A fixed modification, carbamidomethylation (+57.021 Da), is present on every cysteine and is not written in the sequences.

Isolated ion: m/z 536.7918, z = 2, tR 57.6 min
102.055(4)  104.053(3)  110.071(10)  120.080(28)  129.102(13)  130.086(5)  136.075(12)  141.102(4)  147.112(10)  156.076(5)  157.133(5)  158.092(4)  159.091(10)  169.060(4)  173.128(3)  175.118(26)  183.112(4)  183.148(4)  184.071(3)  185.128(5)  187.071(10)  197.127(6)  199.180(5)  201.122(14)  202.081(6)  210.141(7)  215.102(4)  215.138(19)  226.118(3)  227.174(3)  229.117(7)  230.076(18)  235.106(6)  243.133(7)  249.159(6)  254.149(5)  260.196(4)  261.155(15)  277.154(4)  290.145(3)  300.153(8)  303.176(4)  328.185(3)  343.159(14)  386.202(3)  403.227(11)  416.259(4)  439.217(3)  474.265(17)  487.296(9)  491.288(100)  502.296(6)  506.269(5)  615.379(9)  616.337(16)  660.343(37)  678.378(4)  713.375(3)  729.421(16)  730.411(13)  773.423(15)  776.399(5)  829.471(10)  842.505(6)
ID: EGILWALDR
P(correct): 99%
Next best: none found
Formula: C49H77N13O14; Monoisotopic mass: 1071.5713 Da; Mass error: -2.1 ppm; Bonds covered: 7 of 8; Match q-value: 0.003; From protein: cAMP-dependent protein kinase type II regulatory subunit (LOC116305393, A0A6P8IVX7); Position in protein: 218-226; Order taken from the database: E1-G2
Fragment annotation: 660.34 y5, 175.12 y1, 474.27 y4, 773.42 y6, 403.23 y3, 187.07 b2, 159.09 immonium W, 300.15 b3, 102.06 a1, 169.06 b2-H2O, 158.09 y1-NH3, 386.20 y3-NH3, 290.15 y2

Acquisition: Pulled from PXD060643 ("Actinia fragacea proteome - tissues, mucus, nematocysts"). Biological source: Actinia fragacea. The peptides result from digestion with trypsin. The peptide ions were fragmented by HCD; the mass spectrometer was Q Exactive HF.